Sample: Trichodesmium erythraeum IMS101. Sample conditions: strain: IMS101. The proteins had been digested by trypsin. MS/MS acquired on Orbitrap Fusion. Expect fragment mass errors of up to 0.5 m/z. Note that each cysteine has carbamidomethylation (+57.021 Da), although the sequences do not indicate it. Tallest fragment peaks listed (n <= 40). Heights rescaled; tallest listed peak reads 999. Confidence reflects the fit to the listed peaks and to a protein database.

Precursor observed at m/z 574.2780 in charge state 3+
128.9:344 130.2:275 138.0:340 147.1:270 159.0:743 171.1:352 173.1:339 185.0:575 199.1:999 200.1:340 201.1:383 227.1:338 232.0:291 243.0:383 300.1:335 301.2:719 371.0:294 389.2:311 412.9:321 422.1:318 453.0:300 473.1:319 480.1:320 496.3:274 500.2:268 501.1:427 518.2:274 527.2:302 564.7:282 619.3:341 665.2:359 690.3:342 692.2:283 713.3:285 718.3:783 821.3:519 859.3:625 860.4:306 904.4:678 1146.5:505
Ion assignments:
- y1 +K, 147.1
- y2++ +K, 138.0
- y3 +N, 389.2
- y4 +E, 518.2
- y6 +SL, 718.3
- y7 +W, 904.4
- y7++, 453.0
- y9 +EL, 1146.5
- b4++, 232.0
- y1-NH3, 130.2
- y3-H2O, 371.0
- y9-H2O++, 564.7
- y4-H2O or y8-H2O++, 500.2
- immonium W, 159.0
Interpretation: DDCALELWSLENKK
Confidence: 99%
Formula: C74H117N19O26S
Calculated monoisotopic mass: 1719.8138 Da
Mass error: -0.9 ppm
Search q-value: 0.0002
Neutral mass: 1719.812 Da
Residues the ladder does not order: D1-A4, E6-L7, S9-L10